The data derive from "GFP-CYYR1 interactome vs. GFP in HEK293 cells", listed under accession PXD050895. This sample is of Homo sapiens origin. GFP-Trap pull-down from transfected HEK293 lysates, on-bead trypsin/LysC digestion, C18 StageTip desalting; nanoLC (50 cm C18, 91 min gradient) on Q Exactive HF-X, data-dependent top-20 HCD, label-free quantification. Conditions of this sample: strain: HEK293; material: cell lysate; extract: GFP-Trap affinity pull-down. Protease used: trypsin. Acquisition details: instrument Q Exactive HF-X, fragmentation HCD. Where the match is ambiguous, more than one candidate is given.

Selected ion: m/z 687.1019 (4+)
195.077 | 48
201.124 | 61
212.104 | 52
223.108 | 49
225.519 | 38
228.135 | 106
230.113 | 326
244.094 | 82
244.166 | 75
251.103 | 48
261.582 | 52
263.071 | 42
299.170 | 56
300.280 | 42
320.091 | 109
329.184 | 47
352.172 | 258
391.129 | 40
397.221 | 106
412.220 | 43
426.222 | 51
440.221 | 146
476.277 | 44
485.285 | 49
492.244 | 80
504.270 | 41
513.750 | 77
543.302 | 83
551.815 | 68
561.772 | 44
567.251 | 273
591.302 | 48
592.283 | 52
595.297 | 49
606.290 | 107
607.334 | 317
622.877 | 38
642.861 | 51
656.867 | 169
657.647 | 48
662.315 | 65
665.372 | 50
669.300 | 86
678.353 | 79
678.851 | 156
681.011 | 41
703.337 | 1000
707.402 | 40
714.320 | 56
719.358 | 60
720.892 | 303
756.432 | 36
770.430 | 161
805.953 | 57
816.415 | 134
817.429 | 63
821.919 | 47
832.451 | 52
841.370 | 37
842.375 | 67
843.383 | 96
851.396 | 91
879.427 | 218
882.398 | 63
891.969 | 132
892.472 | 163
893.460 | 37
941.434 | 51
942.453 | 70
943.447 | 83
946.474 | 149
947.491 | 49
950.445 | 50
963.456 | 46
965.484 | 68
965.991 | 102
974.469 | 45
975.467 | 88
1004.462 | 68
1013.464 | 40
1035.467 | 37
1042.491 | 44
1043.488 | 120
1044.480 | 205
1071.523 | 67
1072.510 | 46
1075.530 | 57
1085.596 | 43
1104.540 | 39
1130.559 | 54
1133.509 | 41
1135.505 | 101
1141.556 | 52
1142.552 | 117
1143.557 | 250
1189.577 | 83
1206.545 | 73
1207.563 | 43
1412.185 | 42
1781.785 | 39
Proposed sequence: IKEIRESTGAQVQVAGDM[Oxidation]LPNSTER
Conf.: 90%
Competing matches: -
Elemental formula: C113H193N35O42S | Monoisotopic mass: 2744.3763 Da | Bond coverage: 11 of 24 | Neutral mass: 2744.378 Da
Ions assigned:
m/z 212.104: TGA-H2O internal
m/z 228.135: VAG internal
m/z 230.113: TGA internal
m/z 244.094: AGD internal
m/z 299.170: AQV internal
m/z 320.091: GDM[Oxidation] internal
m/z 352.172: y6 2+
m/z 391.129: AGDM[Oxidation] internal
m/z 412.220: LPNS internal
m/z 492.244: y4
m/z 543.302: b10 2+
m/z 606.290: y5
m/z 607.334: b11 2+
m/z 656.867: b12 2+
m/z 703.337: y6
m/z 720.892: b13 2+
m/z 770.430: b14 2+
m/z 805.953: b15 2+
m/z 816.415: y7
m/z 891.969: b17 2+
m/z 892.472: b17 2+ iso1
m/z 963.456: y8
m/z 965.484: b18 2+
m/z 965.991: b18 2+ iso1
m/z 1044.480: y20-H2O 2+
m/z 1085.596: b10
m/z 1135.505: y10
m/z 1142.552: y11-CH4SO
m/z 1206.545: y11